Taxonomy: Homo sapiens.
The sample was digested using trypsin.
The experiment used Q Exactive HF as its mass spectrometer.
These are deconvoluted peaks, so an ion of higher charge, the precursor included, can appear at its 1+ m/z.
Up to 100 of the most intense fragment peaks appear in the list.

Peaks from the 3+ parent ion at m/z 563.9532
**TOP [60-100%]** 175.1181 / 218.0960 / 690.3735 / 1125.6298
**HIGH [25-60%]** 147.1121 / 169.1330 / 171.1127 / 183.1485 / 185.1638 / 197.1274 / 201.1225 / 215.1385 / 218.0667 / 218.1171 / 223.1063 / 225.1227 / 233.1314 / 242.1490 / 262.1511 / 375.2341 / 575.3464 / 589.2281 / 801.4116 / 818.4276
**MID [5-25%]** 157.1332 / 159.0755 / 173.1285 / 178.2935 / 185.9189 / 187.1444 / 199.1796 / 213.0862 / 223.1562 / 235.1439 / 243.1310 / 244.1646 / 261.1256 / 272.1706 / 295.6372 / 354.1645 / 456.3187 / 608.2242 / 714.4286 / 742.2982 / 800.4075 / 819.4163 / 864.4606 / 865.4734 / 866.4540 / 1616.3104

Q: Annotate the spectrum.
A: 175.1181 = y1 +R; 262.1511 = y2 +S; 375.2341 = y3 +L; 575.3464 = y5 +SL; 690.3735 = y6 +D; 818.4276 = y7 +Q; 589.2281 = b5; 801.4116 = y7-17; 742.2982 = b7-17; 171.1127 = a2

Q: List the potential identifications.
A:
1) TPM[Oxidation]ENIGLQDSLLSR	99%

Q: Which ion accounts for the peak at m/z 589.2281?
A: That's b5 at m/z 589.2281, in other words the first 5 residues (TPMEN), charge 1+.